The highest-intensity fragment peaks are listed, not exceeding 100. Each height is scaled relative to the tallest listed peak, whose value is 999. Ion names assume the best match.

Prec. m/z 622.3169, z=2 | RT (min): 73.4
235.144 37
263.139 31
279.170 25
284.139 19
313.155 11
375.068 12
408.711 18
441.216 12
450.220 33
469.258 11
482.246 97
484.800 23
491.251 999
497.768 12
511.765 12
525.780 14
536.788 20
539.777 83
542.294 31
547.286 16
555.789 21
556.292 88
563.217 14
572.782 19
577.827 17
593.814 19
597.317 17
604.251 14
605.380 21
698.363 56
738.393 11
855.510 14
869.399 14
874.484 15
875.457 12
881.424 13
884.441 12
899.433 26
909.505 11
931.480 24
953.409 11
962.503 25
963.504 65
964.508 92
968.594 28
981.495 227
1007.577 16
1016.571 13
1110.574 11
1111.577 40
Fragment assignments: y(2) (313.155) | y(3) (469.258) | y(4) (597.317) | y(5) (698.363) | y(6) (884.441) | y(7) (981.495) | y(7)^2 (491.251) | y(8)^2 (572.782) | b(2) (263.139) | b(7) (931.480) | b(8)^2 (539.777) | y(7)-H2O^2 (482.246) | a(2) (235.144) | internal-PW (284.139)
Possible sequences:
* VYPWTQRFF	0.99
PTMs: none
Theoretical neutral mass: 1242.6186 Da
Precursor error: +0.5 ppm
Intensity explained: 66%
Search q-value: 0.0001
Precursor neutral mass: 1242.619 Da

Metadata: Sampled organism(s): Homo sapiens. Experimental condition: material: CD34-enriched hematopoietic progenitor cells from mobilized blood; clinical group: benign (no hematological malignancy); extract: HLA class I peptides (W6/32 immunoaffinity); method: nano-LC-MS/MS, Orbitrap Fusion Lumos, CID, positive. Protease treatment was omitted before the peptides were measured. Fragmentation used: CID.